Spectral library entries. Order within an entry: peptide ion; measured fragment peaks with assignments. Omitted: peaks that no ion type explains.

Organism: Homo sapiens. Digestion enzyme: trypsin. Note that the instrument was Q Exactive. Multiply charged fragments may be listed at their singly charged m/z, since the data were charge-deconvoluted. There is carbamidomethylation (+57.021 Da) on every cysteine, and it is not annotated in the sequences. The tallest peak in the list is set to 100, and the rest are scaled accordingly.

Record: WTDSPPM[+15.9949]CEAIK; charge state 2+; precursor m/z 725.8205
129.102 20 y1-H2O
130.086 6 y1-NH3
147.113 25 y1
159.091 99 imm. W
260.138 14 a2
260.197 3 y2
288.133 19 b2
385.148 4 b3-H2O
403.160 3 b3
620.299 5 y5
702.261 6 int PPM[+15.9949]CEA
800.391 27 y7-CH4SO
864.396 34 y7
897.449 78 y8-CH4SO
961.442 100 y8
984.474 12 y9-CH4SO
1048.493 18 y9
1099.501 16 y10-CH4SO
1163.492 16 y10
1264.551 6 y11
Certainty: 99%

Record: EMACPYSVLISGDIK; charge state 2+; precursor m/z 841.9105
104.053 3 imm. M
129.102 7 y1-H2O
130.085 5 y1-NH3
133.042 39 imm. C(cam)
136.075 5 imm. Y
147.112 8 y1
204.079 7 int AC-CO
213.159 3 int VL
232.074 7 int AC
233.094 23 a2
233.127 15 int PY-CO
243.079 10 b2-H2O
260.196 14 y2
261.089 26 b2
261.121 8 int PY
314.115 20 b3-H2O
330.144 6 int PYS-H2O
332.123 12 b3
348.153 13 int PYS
373.168 4 int ISGD
432.244 5 y4
447.223 8 int PYSV
519.274 29 y5
560.306 16 int PYSVL
632.359 18 y6
673.386 8 int PYSVLI
745.444 27 y7
844.511 12 y8
931.542 17 y9
1094.606 15 y10
1191.657 100 y11
1351.689 15 y12
1422.715 5 y13
Certainty: 99%